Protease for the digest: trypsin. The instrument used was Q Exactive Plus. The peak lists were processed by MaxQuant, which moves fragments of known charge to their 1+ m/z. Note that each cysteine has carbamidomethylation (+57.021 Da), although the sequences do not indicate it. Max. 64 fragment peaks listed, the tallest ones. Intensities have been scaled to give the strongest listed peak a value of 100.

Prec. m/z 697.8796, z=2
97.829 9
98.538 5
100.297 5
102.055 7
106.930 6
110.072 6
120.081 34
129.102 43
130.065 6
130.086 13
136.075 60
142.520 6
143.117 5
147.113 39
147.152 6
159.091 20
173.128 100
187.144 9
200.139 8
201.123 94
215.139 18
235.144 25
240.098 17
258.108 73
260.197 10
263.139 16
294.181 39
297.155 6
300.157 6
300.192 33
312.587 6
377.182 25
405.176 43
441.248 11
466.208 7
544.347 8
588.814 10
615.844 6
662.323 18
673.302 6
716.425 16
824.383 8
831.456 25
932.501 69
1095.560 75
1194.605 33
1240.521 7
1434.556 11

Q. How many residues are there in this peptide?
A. Number of residues: 13.

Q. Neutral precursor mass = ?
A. 1393.745 Da. Working: subtract the proton mass 1.00728 from the m/z, then multiply by 2.

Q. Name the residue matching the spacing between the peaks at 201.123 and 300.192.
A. The spacing of 99.069 matches valine (V), whose residue mass is 99.068.

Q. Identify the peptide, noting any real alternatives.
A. SIVYTDATGNILK
Confidence in the match: firm, 99%
Not ruled out: -

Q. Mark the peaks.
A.
  173.128 a2
  201.123 b2
  1095.560 y10
  932.501 y9
  136.075 Y immonium
  129.102 y1-H2O
  147.113 y1
  300.192 b3
  831.456 y8
  235.144 int. VY-CO
  263.139 int. VY
  716.425 y7
  130.086 y1-NH3
  588.814 y11-H2O++
  260.197 y2
  544.347 y5

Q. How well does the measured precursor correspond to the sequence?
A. That is an error of -0.5 ppm, since the calculated m/z is 697.8799.

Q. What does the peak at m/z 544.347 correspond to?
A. The peak at m/z 544.347 is assigned to y5, which represents the last 5 residues (GNILK), charge 1+.

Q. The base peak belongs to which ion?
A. The identity of the m/z 173.128 peak is a2: the first 2 residues (SI), charge 1+, minus CO.

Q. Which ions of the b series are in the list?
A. b2 and b3.